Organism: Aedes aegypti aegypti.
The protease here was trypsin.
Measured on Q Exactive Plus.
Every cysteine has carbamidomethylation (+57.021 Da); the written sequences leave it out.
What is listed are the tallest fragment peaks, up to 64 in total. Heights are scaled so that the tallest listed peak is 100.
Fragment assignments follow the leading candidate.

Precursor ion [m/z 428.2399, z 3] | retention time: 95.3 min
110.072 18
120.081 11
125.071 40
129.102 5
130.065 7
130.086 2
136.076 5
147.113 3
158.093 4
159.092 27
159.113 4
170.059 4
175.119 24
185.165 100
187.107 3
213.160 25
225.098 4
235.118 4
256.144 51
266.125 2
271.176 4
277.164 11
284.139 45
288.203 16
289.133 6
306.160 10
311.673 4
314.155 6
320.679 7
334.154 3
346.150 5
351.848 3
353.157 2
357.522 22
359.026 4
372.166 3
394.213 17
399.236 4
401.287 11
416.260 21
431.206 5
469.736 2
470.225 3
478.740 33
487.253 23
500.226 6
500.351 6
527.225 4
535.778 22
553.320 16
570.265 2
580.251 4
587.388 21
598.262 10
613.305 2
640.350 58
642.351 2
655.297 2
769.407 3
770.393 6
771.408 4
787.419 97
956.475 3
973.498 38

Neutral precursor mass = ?
1281.698 Da, which is the difference m/z − 1.00728 multiplied by 3.

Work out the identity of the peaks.
mz,ion
175.119,y1 +R
288.203,y2 +L
416.260,y3 +Q
553.320,y4 +H
277.164,y4 2+
640.350,y5 +S
320.679,y5 2+
787.419,y6 +F
394.213,y6 2+
973.498,y7 +W
487.253,y7 2+
535.778,y8 2+ +P
357.522,y8 3+
213.160,b2 +IV
158.093,y1-NH3
271.176,y2-NH3
399.236,y3-NH3
311.673,y5-H2O 2+
769.407,y6-H2O
770.393,y6-NH3
956.475,y7-NH3
478.740,y7-NH3 2+
185.165,a2
225.098,SH internal
256.144,PW-CO internal
266.125,HQ internal
284.139,PW internal
306.160,WF-CO internal
334.154,WF internal
353.157,SHQ internal
372.166,FSH internal
431.206,PWF internal
500.226,FSHQ internal
655.297,PWFSH internal
110.072,H immonium
120.081,F immonium
159.092,W immonium

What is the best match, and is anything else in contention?
IVPWFSHQLR 99%